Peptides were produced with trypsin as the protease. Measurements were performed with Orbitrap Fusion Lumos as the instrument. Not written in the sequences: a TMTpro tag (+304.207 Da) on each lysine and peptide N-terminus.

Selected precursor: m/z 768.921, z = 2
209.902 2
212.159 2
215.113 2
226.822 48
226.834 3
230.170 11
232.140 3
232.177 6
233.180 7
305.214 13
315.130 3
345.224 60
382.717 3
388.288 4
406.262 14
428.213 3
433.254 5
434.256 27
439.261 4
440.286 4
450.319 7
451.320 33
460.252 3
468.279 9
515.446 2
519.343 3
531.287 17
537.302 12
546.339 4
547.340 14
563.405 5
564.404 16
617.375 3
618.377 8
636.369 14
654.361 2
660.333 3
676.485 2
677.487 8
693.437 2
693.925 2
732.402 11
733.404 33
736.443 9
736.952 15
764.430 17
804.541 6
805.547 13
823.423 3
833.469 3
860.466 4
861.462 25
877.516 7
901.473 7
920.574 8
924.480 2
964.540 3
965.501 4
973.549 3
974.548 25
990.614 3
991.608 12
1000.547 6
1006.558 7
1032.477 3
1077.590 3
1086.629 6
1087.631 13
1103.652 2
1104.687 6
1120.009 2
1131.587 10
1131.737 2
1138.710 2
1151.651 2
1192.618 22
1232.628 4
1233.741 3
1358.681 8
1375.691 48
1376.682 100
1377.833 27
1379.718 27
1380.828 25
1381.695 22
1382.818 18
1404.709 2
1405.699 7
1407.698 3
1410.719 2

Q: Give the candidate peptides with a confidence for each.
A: TMVQLEADLGR
Probability correct: 0.99

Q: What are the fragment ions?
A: 215.11: y2-NH3+, 232.14: y2+, 305.21: tag ion, 345.22: y3+, 406.26: b1+, 460.25: y4+, 531.29: y5+, 537.30: b2+, 636.37: b3+, 660.33: y6+, 764.43: b4+, 877.52: b5+, 901.47: y8+, 1000.55: y9+, 1006.56: b6+, 1077.59: b7+, 1131.59: y10+, 1192.62: b8+
Probable co-eluting peptide: EIADQLLK (2+), giving 451.32: y1+, 547.34: b2+, 564.40: y2+, 618.38: b3+, 677.49: y3+, 733.40: b4+, 805.55: y4+, 861.46: b5+, 920.57: y5+, 974.55: b6+, 991.61: y6+, 1087.63: b7+, 1104.69: y7+